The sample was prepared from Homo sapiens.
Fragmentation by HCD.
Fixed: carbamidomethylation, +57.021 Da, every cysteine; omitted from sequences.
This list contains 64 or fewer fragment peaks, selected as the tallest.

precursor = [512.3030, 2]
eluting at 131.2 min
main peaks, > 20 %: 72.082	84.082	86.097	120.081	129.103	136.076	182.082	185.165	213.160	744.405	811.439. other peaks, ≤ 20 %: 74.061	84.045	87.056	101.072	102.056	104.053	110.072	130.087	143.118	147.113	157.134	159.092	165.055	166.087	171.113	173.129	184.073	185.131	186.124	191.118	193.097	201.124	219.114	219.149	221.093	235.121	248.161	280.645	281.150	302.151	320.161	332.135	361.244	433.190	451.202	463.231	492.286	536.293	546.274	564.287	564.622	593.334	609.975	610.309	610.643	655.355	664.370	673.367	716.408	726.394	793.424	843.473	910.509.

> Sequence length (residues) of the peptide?
Residue count: 9.

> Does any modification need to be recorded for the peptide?
No.

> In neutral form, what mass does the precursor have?
Computed: 1022.591 Da. Method: (m/z − 1.00728) × 2.

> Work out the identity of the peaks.
147.113 is y1; 248.161 is y2; 361.244 is y3; 492.286 is y4; 593.334 is y5; 664.370 is y6; 811.439 is y7; 910.509 is y8; 213.160 is b2; 129.103 is y1-H2O; 130.087 is y1-NH3; 793.424 is y7-H2O; 185.165 is a2; 191.118 is int(FA-CO); 219.114 is int(FA); 302.151 is int(FAT-H2O); 320.161 is int(FAT); 451.202 is int(FATM); 72.082 is imm(V); 74.061 is imm(T); 84.082 is imm(K-NH3); 86.097 is imm(L/I); 104.053 is imm(M); 120.081 is imm(F)

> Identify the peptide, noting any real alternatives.
LVFATMITK
Chance of being right: 0.99

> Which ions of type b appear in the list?
b2.

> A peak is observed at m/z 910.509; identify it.
For m/z 910.509, the assignment is y8: the last 8 residues (VFATMITK), charge 1+.

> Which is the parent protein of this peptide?
ER membrane protein complex subunit 1 (EMC1, Q8N766), residues 972 to 980.